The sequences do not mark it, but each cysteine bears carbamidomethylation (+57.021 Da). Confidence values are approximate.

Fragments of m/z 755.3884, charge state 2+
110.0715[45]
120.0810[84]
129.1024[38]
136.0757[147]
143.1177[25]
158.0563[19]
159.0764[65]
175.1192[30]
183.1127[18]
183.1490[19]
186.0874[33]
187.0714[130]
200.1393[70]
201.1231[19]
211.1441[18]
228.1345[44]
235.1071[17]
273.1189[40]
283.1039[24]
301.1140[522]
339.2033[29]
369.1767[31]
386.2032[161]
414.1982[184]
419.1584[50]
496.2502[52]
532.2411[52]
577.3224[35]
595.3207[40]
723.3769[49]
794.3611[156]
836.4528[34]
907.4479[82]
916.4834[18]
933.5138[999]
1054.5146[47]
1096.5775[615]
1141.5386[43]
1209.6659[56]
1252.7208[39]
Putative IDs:
1. DANIYPIQVSFSR (confident)
Theoretical neutral mass: 1508.7623 Da | Error: -0.1 ppm | Explained intensity: 82% | Backbone bonds with an ion: 8 of 12 | Organism: Nematostella vectensis
Peak assignments:
110.0715[45] "n/a"
120.0810[84] "immonium F"
129.1024[38] "n/a"
136.0757[147] "immonium Y"
143.1177[25] "n/a"
158.0563[19] "n/a"
159.0764[65] "a2"
175.1192[30] "y1"
183.1127[18] "n/a"
183.1490[19] "int(PI-CO)"
186.0874[33] "int(AN)"
187.0714[130] "b2"
200.1393[70] "int(NI-CO)"
201.1231[19] "n/a"
211.1441[18] "int(PI)"
228.1345[44] "int(NI)"
235.1071[17] "int(SF)"
273.1189[40] "a3"
283.1039[24] "b3-H2O"
301.1140[522] "b3"
339.2033[29] "int(PIQ)"
369.1767[31] "n/a"
386.2032[161] "a4"
414.1982[184] "b4"
419.1584[50] "n/a"
496.2502[52] "y4"
532.2411[52] "n/a"
577.3224[35] "n/a"
595.3207[40] "y5"
723.3769[49] "y6"
794.3611[156] "n/a"
836.4528[34] "n/a"
907.4479[82] "n/a"
916.4834[18] "y8-NH3"
933.5138[999] "y8"
1054.5146[47] "n/a"
1096.5775[615] "y9"
1141.5386[43] "n/a"
1209.6659[56] "y10"
1252.7208[39] "n/a"

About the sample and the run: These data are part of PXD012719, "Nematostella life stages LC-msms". The sample originates from Nematostella vectensis. The protease here was trypsin. Spectra were acquired on Q Exactive. Peaks come from MaxQuant's processed lists, in which most multiply charged fragments are given as 1+.